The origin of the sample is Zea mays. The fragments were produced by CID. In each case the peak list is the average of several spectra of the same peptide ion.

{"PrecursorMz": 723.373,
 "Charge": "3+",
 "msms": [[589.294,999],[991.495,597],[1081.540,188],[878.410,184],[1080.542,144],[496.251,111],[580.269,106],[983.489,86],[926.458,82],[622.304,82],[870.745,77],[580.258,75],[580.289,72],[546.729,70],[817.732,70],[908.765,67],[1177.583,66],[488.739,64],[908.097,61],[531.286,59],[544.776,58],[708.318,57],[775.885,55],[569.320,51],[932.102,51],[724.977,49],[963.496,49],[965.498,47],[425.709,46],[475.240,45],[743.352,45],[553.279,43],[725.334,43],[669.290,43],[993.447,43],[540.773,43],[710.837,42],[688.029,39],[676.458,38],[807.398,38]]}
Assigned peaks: 589.294 y10^2+, 991.495 b8, 1081.540 y9 isotope, 878.410 b7, 1080.542 y9, 496.251 b8^2+, 983.489 y8, 926.458 y7, 580.258 b4, 580.289 y10-18^2+, 1177.583 y10, 544.776 b9^2+, 708.318 b5, 963.496 a8, 540.773 y9^2+, 807.398 y6-18
Putative IDs: {"WQQHQGLLPPGTQFDLFR": 0.90}
Modifications: none
Bonds covered: 7 of 17